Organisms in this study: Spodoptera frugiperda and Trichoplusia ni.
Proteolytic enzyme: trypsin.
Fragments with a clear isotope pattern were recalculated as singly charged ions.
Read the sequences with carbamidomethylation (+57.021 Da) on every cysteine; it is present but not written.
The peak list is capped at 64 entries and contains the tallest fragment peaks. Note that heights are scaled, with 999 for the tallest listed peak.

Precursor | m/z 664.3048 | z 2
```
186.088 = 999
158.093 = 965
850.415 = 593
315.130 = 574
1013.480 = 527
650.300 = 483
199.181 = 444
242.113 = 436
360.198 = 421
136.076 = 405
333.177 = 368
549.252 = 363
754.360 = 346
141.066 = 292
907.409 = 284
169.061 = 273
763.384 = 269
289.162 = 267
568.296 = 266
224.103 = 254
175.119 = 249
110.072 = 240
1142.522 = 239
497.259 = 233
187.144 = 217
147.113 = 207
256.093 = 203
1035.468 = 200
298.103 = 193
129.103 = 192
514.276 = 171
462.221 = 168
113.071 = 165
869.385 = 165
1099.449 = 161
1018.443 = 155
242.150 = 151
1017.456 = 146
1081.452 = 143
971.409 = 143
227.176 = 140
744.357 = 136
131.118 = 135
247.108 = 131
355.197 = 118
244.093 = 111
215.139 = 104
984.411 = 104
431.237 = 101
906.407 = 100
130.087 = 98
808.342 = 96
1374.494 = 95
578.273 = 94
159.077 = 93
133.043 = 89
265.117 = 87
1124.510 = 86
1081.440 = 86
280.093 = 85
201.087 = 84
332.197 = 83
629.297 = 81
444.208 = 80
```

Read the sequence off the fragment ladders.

Given a precursor m/z of 664.3048 and a charge of 2+, the neutral mass equals 1326.595 Da.

y series from the C-terminal end, starting value H2O + H+ (19.018):
y1 147.113: +128.095 = K
y? 333.177: +186.064 = a gap (could be W, or A + D, or E + G, in either order)
y? 462.221: +129.044 = E
y? 549.252: +87.031 = S
y? 650.300: +101.048 = T
y? 763.384: +113.084 = L/I
y? 850.415: +87.031 = S
y? 1013.480: +163.065 = Y
y? 1142.522: +129.042 = E
Delta (MH+ - last y): 185.08 = a gap (could be A + N, or G + Q, in either order)

b ions in order from the N-terminus, measured from a proton (1.007):
b2 186.088: +185.081 = a gap (could be A + N, or G + Q, in either order)
b3 315.130: +129.042 = E

Reading, N- to C-terminus: {185.081}EYSLTSE{186.064}K (unresolved stretches are given as masses). Mass does not tell L from I, so L stands for either.

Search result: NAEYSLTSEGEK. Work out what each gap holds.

185.081 = NA (calculated 185.080)
186.064 = GE (calculated 186.064)
The whole peptide comes to 1326.594 Da, against 1326.595 measured.

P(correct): 99%
What each peak is: [(186.088, "b2"), (158.093, "a2"), (850.415, "y8"), (315.130, "b3"), (1013.480, "y9"), (650.300, "y6"), (136.076, "imm(Y)"), (333.177, "y3"), (549.252, "y5"), (169.061, "b2-NH3"), (763.384, "y7"), (1142.522, "y10"), (187.144, "internal LT-CO"), (147.113, "y1"), (298.103, "b3-NH3"), (129.103, "y1-H2O"), (462.221, "y4"), (215.139, "internal LT"), (130.087, "y1-NH3"), (1124.510, "y10-H2O"), (201.087, "internal AE"), (444.208, "y4-H2O")]